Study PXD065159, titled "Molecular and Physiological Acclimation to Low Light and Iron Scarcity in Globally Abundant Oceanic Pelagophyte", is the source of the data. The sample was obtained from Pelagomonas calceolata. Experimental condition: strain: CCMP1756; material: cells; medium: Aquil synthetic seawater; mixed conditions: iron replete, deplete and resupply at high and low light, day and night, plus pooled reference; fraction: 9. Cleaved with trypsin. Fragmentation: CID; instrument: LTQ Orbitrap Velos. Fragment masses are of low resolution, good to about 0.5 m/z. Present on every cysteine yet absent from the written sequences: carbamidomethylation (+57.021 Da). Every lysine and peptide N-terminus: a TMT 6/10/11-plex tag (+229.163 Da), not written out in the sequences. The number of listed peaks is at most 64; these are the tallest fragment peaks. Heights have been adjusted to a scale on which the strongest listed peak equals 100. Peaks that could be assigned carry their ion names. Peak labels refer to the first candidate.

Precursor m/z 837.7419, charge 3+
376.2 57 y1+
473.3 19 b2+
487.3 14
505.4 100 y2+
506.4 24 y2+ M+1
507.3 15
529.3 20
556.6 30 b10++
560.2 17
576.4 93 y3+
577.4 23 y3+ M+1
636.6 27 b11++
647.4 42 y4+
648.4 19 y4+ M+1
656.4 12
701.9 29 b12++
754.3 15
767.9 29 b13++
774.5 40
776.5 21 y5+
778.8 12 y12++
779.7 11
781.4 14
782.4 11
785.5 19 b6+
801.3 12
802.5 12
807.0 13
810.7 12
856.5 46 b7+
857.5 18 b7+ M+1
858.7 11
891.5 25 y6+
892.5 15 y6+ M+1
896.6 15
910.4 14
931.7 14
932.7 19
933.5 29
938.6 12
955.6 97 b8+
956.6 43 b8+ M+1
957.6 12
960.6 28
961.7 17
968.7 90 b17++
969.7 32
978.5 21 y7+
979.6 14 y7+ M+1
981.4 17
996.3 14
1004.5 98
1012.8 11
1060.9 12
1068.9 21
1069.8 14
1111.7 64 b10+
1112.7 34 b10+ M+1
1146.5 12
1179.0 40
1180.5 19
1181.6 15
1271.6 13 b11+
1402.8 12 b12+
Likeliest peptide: GWSGPAAVGVCMMSDEAAEK
Estimated probability: 99%
Modifications: only the fixed ones; Monoisotopic mass: 2510.2009 Da; Precursor error: +1.2 ppm; Matched intensity: 60%; Backbone bonds with an ion: 14 of 19; Source protein: Aminotransferase class V domain-containing protein (PECAL_5P17550, A0A8J2WR20); Position in protein: 284-303; Precursor neutral mass: 2510.204 Da